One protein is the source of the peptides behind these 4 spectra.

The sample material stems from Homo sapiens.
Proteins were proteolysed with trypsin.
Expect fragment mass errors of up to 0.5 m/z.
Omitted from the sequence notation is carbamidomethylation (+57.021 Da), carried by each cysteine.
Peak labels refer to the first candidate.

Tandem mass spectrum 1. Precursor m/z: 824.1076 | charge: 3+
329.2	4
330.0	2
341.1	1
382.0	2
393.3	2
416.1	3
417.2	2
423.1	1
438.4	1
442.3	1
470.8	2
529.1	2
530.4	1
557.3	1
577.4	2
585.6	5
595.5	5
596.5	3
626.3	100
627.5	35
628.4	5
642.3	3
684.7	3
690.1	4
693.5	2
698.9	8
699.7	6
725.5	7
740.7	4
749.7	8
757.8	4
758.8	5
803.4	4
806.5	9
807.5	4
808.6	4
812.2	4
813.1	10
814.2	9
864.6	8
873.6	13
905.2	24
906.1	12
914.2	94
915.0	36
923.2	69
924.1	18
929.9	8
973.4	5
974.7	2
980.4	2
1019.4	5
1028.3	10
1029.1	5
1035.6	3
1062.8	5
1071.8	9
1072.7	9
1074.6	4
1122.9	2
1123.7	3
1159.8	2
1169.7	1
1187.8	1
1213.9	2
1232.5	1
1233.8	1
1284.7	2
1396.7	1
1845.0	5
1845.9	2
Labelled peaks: 329.2 y3, 416.1 y4, 626.3 y6, 725.5 y7, 973.4 y9, 1074.6 y10, 1187.8 y11, 1123.7 y21^2, 595.5 b6, 1396.7 b13, 698.9 b13^2, 749.7 b14^2, 873.6 b16^2, 1845.0 b17, 923.2 b17^2, 1028.3 b19^2, 1071.8 b20^2, 1284.7 y12-NH3, 690.1 b13-H2O^2, 864.6 b16-H2O^2, 914.2 b17-H2O^2, 1062.8 b20-H2O^2, 627.5 y6 isotope, 1845.9 b17 isotope
Top hit: HSSGILPTFQTNLTFTVPISPGR - 99%

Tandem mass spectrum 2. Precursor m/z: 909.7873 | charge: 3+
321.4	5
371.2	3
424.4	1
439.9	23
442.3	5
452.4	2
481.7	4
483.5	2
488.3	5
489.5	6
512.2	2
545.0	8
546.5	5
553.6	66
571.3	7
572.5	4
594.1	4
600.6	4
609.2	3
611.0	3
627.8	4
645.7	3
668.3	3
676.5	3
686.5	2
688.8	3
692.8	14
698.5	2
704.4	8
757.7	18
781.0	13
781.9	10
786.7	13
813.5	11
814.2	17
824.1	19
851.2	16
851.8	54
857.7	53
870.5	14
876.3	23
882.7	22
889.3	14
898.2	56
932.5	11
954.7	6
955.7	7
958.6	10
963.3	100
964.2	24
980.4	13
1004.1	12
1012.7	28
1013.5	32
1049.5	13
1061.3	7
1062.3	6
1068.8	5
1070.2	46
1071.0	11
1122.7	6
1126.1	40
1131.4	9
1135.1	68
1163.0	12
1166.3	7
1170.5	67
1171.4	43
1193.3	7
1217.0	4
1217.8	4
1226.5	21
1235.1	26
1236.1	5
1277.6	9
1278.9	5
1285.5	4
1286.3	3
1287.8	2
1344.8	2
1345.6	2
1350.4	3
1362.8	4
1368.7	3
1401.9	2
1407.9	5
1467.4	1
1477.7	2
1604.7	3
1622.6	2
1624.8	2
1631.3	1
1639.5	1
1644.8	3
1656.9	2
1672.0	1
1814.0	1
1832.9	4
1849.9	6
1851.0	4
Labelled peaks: 439.9 y7^2, 489.5 y8^2, 553.6 y9^2, 611.0 y10^2, 692.8 y11^2, 813.5 y13^2, 963.3 y16^2, 1012.7 y17^2, 1070.2 y18^2, 1135.1 y19^2, 1170.5 y20^2, 1235.1 y21^2, 704.4 b7, 1344.8 b13, 1622.6 b15, 1849.9 b17, 851.8 b23^3, 371.2 b4-H2O, 442.3 b5-H2O, 571.3 b6-H2O, 1604.7 b15-H2O, 876.3 y23^3 or b16^2, 1345.6 b13 isotope, 1851.0 b17 isotope
Top hit: TGTEAEDVLGELEYDKVPYSSLRR - 99%

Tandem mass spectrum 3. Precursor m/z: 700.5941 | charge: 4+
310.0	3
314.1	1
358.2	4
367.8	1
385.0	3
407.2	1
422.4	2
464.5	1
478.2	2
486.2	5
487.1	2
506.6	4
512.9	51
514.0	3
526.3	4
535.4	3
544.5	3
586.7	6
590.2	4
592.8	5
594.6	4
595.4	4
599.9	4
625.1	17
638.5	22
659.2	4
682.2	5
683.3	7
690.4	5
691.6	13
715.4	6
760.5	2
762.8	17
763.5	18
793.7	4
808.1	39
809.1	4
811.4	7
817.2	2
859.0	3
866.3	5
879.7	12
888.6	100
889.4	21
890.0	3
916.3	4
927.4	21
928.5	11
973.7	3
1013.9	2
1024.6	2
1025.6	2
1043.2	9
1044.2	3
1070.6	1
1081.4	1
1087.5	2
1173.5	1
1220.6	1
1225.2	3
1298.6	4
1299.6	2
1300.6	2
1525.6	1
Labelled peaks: 715.4 y7, 358.2 y7^2, 927.4 y9, 1024.6 y10, 512.9 y10^2, 638.5 y13^2, 762.8 b13^2, 811.4 b14^2, 888.6 b16^2, 625.1 b17^3, 1043.2 b19^2, 1225.2 b23^2, 928.5 y9 isotope, 1025.6 y10 isotope
Top hit: SSFTHCRPPLDPEPPGPPDPPVAFGK - 99%

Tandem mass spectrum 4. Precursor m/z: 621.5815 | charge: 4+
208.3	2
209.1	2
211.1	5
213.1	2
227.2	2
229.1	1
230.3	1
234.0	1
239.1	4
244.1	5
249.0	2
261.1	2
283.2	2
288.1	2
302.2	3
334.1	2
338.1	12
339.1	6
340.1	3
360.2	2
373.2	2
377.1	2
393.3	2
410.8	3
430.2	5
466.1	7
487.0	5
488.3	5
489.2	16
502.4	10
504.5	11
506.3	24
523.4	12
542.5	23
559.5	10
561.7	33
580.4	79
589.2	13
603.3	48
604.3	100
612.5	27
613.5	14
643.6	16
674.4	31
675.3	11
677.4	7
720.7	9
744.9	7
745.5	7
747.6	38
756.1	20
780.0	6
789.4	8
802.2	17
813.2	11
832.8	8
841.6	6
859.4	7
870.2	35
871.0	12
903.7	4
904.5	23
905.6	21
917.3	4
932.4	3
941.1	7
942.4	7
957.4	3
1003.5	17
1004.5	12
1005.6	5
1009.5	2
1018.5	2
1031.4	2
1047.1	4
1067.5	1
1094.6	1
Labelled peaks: 244.1 y2, 506.3 y4, 603.3 y5, 302.2 y5^2, 674.4 y6, 745.5 y7, 802.2 y8, 859.4 y9, 430.2 y9^2, 643.6 b13^2, 504.5 b16^3, 813.2 b18^2, 561.7 b19^3, 870.2 b20^2, 580.4 b20^3, 604.3 b21^3, 1047.1 b24^2, 227.2 y2-NH3, 488.3 y4-H2O, 489.2 y4-NH3, 542.5 b18^3 or y13-H2O^2, 720.7 b15^2 or y17^2, 756.1 y18^2 or b16^2, 675.3 y6 isotope
Top hit: KTELLPHPGALGAPGAGGGGAAPDFPK - 99%

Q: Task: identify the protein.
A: Protein capicua homolog (CIC, Q96RK0).